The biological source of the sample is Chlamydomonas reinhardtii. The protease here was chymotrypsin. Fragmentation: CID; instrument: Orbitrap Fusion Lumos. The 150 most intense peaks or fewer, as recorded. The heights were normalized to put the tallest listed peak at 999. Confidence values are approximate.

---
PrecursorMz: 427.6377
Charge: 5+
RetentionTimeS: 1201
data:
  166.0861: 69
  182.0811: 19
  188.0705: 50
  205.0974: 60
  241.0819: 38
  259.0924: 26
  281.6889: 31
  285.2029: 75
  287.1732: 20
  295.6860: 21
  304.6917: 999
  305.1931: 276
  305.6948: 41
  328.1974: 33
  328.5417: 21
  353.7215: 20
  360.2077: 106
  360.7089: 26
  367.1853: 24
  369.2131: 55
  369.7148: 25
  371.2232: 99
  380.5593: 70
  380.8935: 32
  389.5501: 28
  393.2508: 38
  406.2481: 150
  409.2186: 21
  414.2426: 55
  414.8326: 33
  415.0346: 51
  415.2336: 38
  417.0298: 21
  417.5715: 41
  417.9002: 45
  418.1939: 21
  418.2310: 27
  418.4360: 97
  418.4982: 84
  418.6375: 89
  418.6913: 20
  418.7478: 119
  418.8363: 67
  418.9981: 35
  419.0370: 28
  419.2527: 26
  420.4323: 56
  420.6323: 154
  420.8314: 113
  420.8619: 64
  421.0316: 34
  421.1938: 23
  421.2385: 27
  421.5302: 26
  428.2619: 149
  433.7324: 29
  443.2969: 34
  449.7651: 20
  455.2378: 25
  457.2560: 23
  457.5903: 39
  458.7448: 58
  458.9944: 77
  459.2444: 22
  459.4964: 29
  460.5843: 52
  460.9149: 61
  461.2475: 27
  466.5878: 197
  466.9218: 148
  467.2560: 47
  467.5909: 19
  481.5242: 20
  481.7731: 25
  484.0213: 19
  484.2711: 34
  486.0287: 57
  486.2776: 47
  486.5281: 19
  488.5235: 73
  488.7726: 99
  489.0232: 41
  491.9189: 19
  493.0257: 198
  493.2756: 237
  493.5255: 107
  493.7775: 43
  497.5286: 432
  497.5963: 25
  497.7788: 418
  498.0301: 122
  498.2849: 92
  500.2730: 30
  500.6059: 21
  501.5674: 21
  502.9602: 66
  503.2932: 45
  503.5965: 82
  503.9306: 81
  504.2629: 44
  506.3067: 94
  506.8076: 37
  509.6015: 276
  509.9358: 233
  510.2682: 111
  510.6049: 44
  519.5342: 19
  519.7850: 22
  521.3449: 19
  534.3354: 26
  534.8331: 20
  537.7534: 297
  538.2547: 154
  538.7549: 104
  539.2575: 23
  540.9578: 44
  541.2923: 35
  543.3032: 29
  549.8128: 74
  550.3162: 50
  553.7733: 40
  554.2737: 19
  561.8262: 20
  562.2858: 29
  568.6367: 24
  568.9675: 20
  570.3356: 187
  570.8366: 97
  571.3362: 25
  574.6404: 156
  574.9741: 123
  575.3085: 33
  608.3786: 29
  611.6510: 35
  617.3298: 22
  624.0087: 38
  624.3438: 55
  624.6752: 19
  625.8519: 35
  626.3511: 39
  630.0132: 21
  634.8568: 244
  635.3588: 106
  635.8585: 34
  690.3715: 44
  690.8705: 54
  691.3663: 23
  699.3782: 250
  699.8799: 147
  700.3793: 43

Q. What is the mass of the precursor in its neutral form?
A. Computed: 2133.152 Da. Method: (m/z − 1.00728) × 5.

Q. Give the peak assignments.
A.
- 166.09: y1
- 393.25: y3
- 521.34: y4
- 608.38: y5
- 304.69: y5^2
- 369.21: y6^2
- 433.73: y7^2
- 562.29: y9^2
- 540.96: y13^3
- 574.64: y14^3
- 617.33: y15^3
- 285.20: b2
- 449.77: b7^2
- 506.31: b8^2
- 570.34: b9^2
- 380.56: b9^3
- 634.86: b10^2
- 699.38: b11^2
- 466.59: b11^3
- 509.60: b12^3
- 624.01: b15^3
- 295.69: y5-18^2
- 360.21: y6-18^2
- 553.77: y9-17^2
- 561.83: b9-17^2
- 625.85: b10-18^2
- 690.37: b11-18^2
- 690.87: b11-17^2
- 241.08: int. EE-18
- 259.09: int. EE
- 443.30: int. SKKV
- 305.19: y5^2 M+1
- 305.69: y5^2 M+2
- 360.71: y6-18^2 M+1
- 369.71: y6^2 M+1
- 380.89: b9^3 M+1
- 466.92: b11^3 M+1
- 467.26: b11^3 M+2
- 467.59: b11^3 M+3
- 506.81: b8^2 M+1
- 509.94: b12^3 M+1
- 510.27: b12^3 M+2
- 510.60: b12^3 M+3
- 541.29: y13^3 M+1
- 554.27: y9-17^2 M+1
- 570.84: b9^2 M+1
- 571.34: b9^2 M+2
- 574.97: y14^3 M+1
- 575.31: y14^3 M+2
- 624.34: b15^3 M+1
- 624.68: b15^3 M+2
- 626.35: b10-18^2 M+1
- 635.36: b10^2 M+1
- 635.86: b10^2 M+2
- 691.37: b11-17^2 M+1
- 699.88: b11^2 M+1
- 700.38: b11^2 M+2

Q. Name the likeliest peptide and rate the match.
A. RKQTERVIQEEESKKVF 99%

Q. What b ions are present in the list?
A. b2, b7, b8, b9, b10, b11, b12 and b15.

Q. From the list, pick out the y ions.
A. y1, y3, y4, y5, y6, y7, y9, y13, y14 and y15.

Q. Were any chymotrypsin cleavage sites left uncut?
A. None were missed.